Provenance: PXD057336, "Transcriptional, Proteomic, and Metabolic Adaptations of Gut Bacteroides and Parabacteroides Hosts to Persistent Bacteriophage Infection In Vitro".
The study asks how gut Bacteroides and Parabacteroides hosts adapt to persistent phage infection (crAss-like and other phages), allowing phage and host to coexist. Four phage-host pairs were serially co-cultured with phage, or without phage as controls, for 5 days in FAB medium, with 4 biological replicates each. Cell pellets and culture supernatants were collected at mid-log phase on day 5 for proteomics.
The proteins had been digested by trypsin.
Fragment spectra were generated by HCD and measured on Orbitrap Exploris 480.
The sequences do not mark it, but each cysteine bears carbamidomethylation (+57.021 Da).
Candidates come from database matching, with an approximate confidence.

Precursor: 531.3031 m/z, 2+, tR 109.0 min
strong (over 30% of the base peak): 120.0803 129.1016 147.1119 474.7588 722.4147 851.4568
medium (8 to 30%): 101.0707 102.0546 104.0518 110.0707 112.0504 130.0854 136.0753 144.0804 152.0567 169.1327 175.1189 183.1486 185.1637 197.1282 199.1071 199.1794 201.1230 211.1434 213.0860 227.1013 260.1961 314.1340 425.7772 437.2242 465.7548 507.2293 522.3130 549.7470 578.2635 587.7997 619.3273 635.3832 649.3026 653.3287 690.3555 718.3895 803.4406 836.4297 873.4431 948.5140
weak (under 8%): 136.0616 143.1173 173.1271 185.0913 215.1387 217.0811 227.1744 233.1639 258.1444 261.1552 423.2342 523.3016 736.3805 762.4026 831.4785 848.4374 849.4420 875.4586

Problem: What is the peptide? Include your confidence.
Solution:
#1 IPESIVTFR: 99%

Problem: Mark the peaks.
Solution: y(1) at 175.12 | y(3) at 423.23 | y(5) at 635.38 | y(6) at 722.41 | y(7) at 851.46 | y(8) at 948.51 | y(8)++ at 474.76 | b(2) at 211.14 | y(8)-H2O++ at 465.75 | a(2) at 183.15 | internal-PES at 314.13 | Imm-E at 102.05 | Imm-F at 120.08

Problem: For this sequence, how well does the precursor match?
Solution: Since the calculated m/z is 531.3031, the error works out to 0.0 ppm.